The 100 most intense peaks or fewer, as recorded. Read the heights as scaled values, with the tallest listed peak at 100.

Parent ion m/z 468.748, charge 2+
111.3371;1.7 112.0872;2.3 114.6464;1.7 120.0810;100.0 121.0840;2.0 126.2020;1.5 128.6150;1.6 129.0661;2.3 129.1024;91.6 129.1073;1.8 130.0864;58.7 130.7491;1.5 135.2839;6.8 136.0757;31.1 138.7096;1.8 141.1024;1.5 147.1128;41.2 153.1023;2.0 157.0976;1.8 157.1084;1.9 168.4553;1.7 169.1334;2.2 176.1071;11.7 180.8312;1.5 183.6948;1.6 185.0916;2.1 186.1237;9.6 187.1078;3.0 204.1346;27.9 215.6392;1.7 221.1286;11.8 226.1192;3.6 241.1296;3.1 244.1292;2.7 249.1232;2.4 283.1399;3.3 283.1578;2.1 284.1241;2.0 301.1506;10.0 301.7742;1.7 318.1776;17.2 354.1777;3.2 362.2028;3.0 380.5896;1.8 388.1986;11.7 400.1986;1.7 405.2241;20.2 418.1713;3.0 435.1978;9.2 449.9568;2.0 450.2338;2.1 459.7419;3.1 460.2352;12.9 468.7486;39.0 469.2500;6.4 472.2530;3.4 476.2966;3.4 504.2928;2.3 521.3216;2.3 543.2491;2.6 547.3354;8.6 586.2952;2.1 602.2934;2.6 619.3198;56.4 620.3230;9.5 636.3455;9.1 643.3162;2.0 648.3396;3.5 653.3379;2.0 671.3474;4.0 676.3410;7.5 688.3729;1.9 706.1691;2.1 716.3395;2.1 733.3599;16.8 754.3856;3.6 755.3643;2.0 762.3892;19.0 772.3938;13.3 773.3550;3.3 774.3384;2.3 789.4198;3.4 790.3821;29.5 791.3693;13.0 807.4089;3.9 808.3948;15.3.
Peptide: FTRVDNGK
Match probability: 0.99
Formula: C40H65N13O13; Monoisotopic mass: 935.4825 Da; Source protein: Fatty acid-binding protein, intestinal (Fabp2, P55050); Protein's organism: Mus musculus; Observed mass: 935.481 Da
Fragment annotation: 112.0872 R-NH3 immonium; 120.0810 F immonium; 121.0840 F immonium iso1; 129.1024 y1-H2O+; 130.0864 y1-NH3+; 147.1128 y1+; 186.1237 y2-H2O+; 187.1078 y2-NH3+; 204.1346 y2+; 221.1286 a2+; 249.1232 b2+; 301.1506 y3-NH3+; 318.1776 y3+; 388.1986 b3-NH3+; 405.2241 b3+; 459.7419 p-H2O++; 460.2352 p-NH3++; 468.7486 p++; 469.2500 p++ iso1; 472.2530 internal TRVD; 476.2966 a4+; 504.2928 b4+; 602.2934 b5-NH3+; 619.3198 b5+; 620.3230 b5+ iso1; 671.3474 y6-NH3+; 688.3729 y6+; 716.3395 b6-NH3+; 733.3599 b6+; 762.3892 a7+; 772.3938 y7-NH3+; 773.3550 b7-NH3+; 789.4198 y7+; 790.3821 b7+

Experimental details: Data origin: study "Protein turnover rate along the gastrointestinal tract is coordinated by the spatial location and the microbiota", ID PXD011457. The sample comes from Mus musculus. Conditions of this sample: fraction: SAX fraction pH 11. Digest: trypsin. Precursor fragmentation: HCD.